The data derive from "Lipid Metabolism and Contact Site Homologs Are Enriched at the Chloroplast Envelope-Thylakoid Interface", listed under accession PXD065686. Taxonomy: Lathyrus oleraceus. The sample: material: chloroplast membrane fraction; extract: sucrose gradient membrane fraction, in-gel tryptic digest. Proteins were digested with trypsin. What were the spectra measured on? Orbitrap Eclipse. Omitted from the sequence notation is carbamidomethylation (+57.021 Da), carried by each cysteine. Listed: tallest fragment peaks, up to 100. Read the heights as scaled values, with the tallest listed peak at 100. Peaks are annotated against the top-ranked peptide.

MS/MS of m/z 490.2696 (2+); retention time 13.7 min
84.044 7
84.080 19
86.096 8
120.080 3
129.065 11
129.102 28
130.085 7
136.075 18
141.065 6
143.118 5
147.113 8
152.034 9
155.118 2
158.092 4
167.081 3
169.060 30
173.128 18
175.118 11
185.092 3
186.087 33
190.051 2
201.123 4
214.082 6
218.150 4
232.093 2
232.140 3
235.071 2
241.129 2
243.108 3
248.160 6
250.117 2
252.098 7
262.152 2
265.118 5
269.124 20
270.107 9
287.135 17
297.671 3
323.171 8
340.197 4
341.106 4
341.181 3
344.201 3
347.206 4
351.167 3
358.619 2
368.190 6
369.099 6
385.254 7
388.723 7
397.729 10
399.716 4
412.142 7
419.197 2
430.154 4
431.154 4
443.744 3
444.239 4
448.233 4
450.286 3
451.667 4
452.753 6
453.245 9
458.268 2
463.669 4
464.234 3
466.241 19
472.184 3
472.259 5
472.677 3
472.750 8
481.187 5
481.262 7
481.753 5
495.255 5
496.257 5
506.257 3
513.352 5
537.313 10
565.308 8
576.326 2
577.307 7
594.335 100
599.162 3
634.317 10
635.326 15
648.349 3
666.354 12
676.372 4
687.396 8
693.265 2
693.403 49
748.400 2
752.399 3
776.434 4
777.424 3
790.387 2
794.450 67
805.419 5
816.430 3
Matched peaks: y1 +K 147.113 | y3 +FR 450.286 | y4 +S 537.313 | y5 +G 594.335 | y5++ 297.671 | y6 +V 693.403 | y6++ 347.206 | y7 +T 794.450 | y7++ 397.729 | b2 +GQ 186.087 | b3 +T 287.135 | y1-H2O 129.102 | y1-NH3 130.085 | y5-H2O 576.326 | y5-NH3 577.307 | y6-NH3 676.372 | y7-H2O 776.434 | y7-NH3 777.424 | y7-H2O++ 388.723 | y8-H2O++ 452.753 | y8-NH3++ 453.245 | b2-NH3 169.060 | b3-H2O 269.124 | b3-NH3 270.107 | b4-H2O 368.190 | a2 158.092 | p-H2O++ 481.262 | p-NH3++ 481.753 | int. TV-CO 173.128 | int. TV 201.123 | int. GSFR 448.233 | Q-NH3 immonium 84.044 | K-NH3 immonium 84.080 | F immonium 120.080
Possible sequences:
1) GQTVGSFRK, 99%
Modifications: none
Formula: C42H70N14O13
Precursor error: -0.0 ppm
Explained intensity: 60%
Bond coverage: 6 of 8
Protein: Protoporphyrinogen oxidase (KIW84_064321, A0A9D5A5Z7)
Protein positions: 281-289
Species: Pisum sativum
Stretches of unproven order: G1-Q2, F7-R8